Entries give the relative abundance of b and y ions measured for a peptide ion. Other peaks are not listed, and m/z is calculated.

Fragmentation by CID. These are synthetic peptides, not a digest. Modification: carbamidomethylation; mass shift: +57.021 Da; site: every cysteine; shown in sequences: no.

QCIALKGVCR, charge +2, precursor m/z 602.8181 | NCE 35
175.1190[10] y1
289.0965[12] b2
310.1709[2] y5^2
335.1496[7] y2
357.7020[16] b6^2
386.2127[8] b7^2
402.1806[21] b3
402.2314[21] y7^2
434.2180[7] y3
458.7735[8] y8^2
473.2177[19] b4
491.2395[100] y4
586.3018[59] b5
619.3344[54] y5
714.3967[12] b6
732.4185[41] y6
771.4182[1] b7
803.4556[59] y7
870.4866[1] b8
916.5397[39] y8
1030.5172[15] b9
1076.5703[3] y9

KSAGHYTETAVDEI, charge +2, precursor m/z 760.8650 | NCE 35
216.1343[1] b2
261.1445[2] y2
287.1714[1] b3
344.1928[3] b4
373.1850[1] b7^2
376.1714[6] y3
437.7063[1] b8^2
475.2399[3] y4
481.2518[7] b5
488.2302[2] b9^2
523.7487[17] b10^2
546.2770[3] y5
573.2829[36] b11^2
589.2722[1] y10^2
630.7964[43] b12^2
644.3151[11] b6
647.3246[7] y6
653.3015[1] y12^2
695.3177[100] b13^2
745.3628[5] b7
776.3672[1] y7
874.4053[13] b8
877.4149[4] y8
975.4531[12] b9
1040.4783[4] y9
1046.4901[20] b10
1145.5586[43] b11
1177.5371[2] y10
1234.5586[1] y11
1260.5854[12] b12
1305.5957[1] y12
1389.6281[1] b13
1392.6278[3] y13

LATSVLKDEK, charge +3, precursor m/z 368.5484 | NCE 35
138.5813[1] y2^2
147.1128[2] y1
185.1284[18] b2
196.0948[1] y3^2
260.1423[1] y4^2
276.1554[36] y2
286.1761[1] b3
316.6843[1] y5^2
357.2314[5] b7^2
373.2082[1] b4
391.1823[1] y3
409.7346[4] y7^2
414.7449[29] b8^2
460.2584[100] y8^2
472.2766[2] b5
479.2662[3] b9^2
495.7769[67] y9^2
519.2773[2] y4
585.3607[1] b6
632.3614[1] y5
713.4556[1] b7
731.4298[1] y6
818.4618[1] y7

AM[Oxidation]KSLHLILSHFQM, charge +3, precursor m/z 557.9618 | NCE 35
219.0798[6] b2
274.1490[1] b5^2
278.1169[6] y2
325.1418[1] y5^2
342.6785[18] b6^2
347.1747[4] b3
381.6838[22] y6^2
399.2206[39] b7^2
425.1853[11] y3
434.2068[3] b4
438.2258[4] y7^2
455.7626[37] b8^2
512.3046[24] b9^2
547.2908[4] b5
562.2442[2] y4
563.2973[3] y9^2
619.8394[2] y10^2
624.3501[32] b11^2
649.2762[16] y5
663.3553[10] y11^2
684.3497[21] b6
697.8843[60] b12^2
727.4028[41] y12^2
761.9136[100] b13^2
762.3604[100] y6
797.4338[4] b7
875.4444[28] y7
910.5179[3] b8
988.5284[9] y8
1023.6019[1] b9
1110.6340[1] b10

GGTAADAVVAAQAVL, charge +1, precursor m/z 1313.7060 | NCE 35
430.2660[1] y4
473.1991[1] b6
501.3031[1] y5
544.2361[1] b7
572.3402[1] y6
643.3046[3] b8
671.4086[2] y7
742.3730[6] b9
770.4771[1] y8
813.4101[10] b10
841.5142[1] y9
884.4472[13] b11
956.5411[1] y10
1012.5058[16] b12
1027.5782[1] y11
1083.5430[63] b13
1098.6154[1] y12
1182.6113[100] b14
1199.6631[1] y13

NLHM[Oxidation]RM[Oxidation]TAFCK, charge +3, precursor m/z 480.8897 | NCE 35
147.1128[1] y1
154.0754[1] y2^2
183.1002[4] b3^2
228.1343[6] b2
263.1281[1] y4^2
307.1435[4] y2
334.6685[2] b5^2
365.1932[6] b3
387.1697[3] y6^2
408.1862[5] b6^2
454.2119[77] y3
458.7100[19] b7^2
465.2202[24] y7^2
494.2286[4] b8^2
512.2286[4] b4
525.2490[6] y4
538.7379[28] y8^2
567.7628[8] b9^2
607.2674[100] y9^2
626.2966[6] y5
647.7781[11] b10^2
663.8094[8] y10^2
668.3297[2] b5
773.3320[1] y6
815.3651[1] b6
929.4332[1] y7
987.4499[1] b8
1076.4686[1] y8
1134.5183[1] b9